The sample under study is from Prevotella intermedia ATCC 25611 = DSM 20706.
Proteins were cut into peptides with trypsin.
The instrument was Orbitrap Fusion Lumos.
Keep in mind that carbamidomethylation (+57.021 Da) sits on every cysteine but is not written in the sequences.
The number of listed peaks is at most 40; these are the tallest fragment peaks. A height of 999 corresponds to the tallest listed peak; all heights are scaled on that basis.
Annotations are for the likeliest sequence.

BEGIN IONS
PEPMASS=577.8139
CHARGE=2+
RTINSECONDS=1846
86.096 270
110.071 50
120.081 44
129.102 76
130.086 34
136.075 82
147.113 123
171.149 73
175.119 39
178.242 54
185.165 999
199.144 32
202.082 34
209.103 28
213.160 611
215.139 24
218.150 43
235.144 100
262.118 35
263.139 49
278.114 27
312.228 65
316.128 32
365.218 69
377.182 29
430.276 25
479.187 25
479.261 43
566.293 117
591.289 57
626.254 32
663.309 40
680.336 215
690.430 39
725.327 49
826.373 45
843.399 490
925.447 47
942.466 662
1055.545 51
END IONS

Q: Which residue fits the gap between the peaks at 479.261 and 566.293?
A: The distance between the peaks is 87.032, which fits the residue mass of serine (S), 87.032.

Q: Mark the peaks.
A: 147.113 = y1 +K; 218.150 = y2 +A; 365.218 = y3 +F; 479.261 = y4 +N; 566.293 = y5 +S; 680.336 = y6 +N; 843.399 = y7 +Y; 942.466 = y8 +V; 1055.545 = y9 +I; 213.160 = b2 +VI; 312.228 = b3 +V; 129.102 = y1-H2O; 130.086 = y1-NH3; 663.309 = y6-NH3; 826.373 = y7-NH3; 925.447 = y8-NH3; 185.165 = a2; 202.082 = internal NS; 235.144 = internal VY-CO; 262.118 = internal NF; 263.139 = internal VY; 278.114 = internal YN; 316.128 = internal NSN; 377.182 = internal VYN; 479.187 = internal YNSN; 86.096 = Imm-L/I; 120.081 = Imm-F; 136.075 = Imm-Y

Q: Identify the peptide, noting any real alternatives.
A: VIVYNSNFAK
Match confidence: 0.99
Alternatives: none

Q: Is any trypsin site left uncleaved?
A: No site was missed.